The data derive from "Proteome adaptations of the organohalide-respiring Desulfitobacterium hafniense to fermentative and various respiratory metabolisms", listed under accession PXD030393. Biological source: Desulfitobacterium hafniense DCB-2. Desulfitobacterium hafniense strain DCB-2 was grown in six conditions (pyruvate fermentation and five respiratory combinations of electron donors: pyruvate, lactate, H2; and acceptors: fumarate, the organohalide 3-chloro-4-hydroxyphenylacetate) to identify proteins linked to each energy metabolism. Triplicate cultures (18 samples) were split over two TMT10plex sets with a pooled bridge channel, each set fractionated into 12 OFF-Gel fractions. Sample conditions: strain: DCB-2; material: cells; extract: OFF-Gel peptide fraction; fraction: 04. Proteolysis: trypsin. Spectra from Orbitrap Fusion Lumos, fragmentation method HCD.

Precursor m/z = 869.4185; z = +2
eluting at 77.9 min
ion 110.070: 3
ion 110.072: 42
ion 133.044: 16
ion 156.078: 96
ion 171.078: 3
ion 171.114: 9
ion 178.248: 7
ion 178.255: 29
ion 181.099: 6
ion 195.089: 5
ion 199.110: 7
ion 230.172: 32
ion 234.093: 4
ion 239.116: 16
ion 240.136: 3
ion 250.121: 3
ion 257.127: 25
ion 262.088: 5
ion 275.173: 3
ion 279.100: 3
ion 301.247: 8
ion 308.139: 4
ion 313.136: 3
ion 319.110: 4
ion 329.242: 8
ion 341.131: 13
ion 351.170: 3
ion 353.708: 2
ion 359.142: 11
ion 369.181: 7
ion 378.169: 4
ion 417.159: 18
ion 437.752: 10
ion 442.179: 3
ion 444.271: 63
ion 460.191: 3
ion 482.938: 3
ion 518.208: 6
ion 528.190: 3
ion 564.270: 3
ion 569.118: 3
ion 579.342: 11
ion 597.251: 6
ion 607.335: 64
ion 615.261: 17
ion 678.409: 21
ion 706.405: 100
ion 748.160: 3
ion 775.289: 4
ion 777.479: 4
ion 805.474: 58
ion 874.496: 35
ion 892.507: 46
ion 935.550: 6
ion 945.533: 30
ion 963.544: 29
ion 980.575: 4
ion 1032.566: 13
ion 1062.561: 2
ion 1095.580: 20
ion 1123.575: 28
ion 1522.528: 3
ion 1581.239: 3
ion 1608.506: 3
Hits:
1. [+229.1629]-VDYVVSAC[+57.0215]PTC[+57.0215]TH, probability 99%
Mods: a TMT 6/10/11-plex tag on the N-terminus, carbamidomethylation on C8 and carbamidomethylation on C11
Theoretical neutral mass: 1736.8065 Da
Precursor error: +9.2 ppm
Share of listed intensity explained: 87%
Bonds covered: 12 of 12
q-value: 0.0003
Taxon: Desulfitobacterium hafniense
Measured neutral mass: 1736.822 Da
Peptide ends: one end was not made by the enzyme
Order not fixed by the main ion series: none
Peak identities: 706.405 -> b4, 156.078 -> y1, 607.335 -> b3, 444.271 -> b2, 805.474 -> b5, 892.507 -> b6, 110.072 -> Imm-H, 874.496 -> b6-H2O, 230.172 -> whole tag, 945.533 -> b7-H2O, 963.544 -> b7, 1123.575 -> b8, 257.127 -> y2, 678.409 -> a4, 1095.580 -> a8, 417.159 -> y3, 615.261 -> y5, 133.044 -> Imm-C(cam), 239.116 -> y2-H2O, 341.131 -> int C[+57.0215]PT-H2O, 579.342 -> a3, 359.142 -> int C[+57.0215]PT, 171.114 -> int PT-CO, 301.247 -> a1, 329.242 -> b1, 199.110 -> int PT, 597.251 -> y5-H2O, 518.208 -> y4, 935.550 -> a7, 181.099 -> int PT-H2O, 262.088 -> int TC[+57.0215], 777.479 -> a5, 234.093 -> int TC[+57.0215]-CO, 319.110 -> int SAC[+57.0215], 378.169 -> int DYV, 775.289 -> y6, 460.191 -> int PTC[+57.0215]T, 279.100 -> int DY